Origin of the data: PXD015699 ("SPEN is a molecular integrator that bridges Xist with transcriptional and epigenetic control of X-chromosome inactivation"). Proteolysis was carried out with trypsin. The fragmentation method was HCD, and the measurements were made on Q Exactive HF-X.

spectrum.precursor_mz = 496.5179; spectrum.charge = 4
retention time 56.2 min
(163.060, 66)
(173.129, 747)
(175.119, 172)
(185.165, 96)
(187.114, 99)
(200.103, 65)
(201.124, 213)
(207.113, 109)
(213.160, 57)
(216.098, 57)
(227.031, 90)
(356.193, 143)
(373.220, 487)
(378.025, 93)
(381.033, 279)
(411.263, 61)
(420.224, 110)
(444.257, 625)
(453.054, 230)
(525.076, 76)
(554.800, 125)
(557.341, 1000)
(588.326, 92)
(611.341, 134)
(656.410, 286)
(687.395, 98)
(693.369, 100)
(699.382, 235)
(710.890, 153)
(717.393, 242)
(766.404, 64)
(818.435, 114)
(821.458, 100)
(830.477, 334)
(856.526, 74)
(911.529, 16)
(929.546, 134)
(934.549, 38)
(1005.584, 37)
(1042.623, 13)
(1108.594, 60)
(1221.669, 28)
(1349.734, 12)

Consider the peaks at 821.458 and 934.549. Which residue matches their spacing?
Gap: 113.091 | Match: leucine or isoleucine (L/I) | Residue mass: 113.084

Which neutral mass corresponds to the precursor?
1982.042 Da, calculated as (m/z − 1.00728) × 4.

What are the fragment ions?
173.129 = a2, 201.124 = b2, 554.800 = y9(2+), 611.341 = y10(2+), 693.369 = y5, 710.890 = y12(2+), 766.404 = y13-NH3(2+), 818.435 = y14(2+), 821.458 = y6, 934.549 = y7, 1005.584 = y8, 1108.594 = y9, 1221.669 = y10, 1349.734 = y11

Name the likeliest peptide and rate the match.
TVFSQAQLCALKDRFQK
Certainty: 0.99
Likely also present: KQYPISLVLAPTR (3+), giving 175.119 = y1, 373.220 = y3, 420.224 = b3, 444.257 = y4, 557.341 = y5, 656.410 = y6, 717.393 = b6, 830.477 = b7, 856.526 = y8, 929.546 = b8, 1042.623 = b9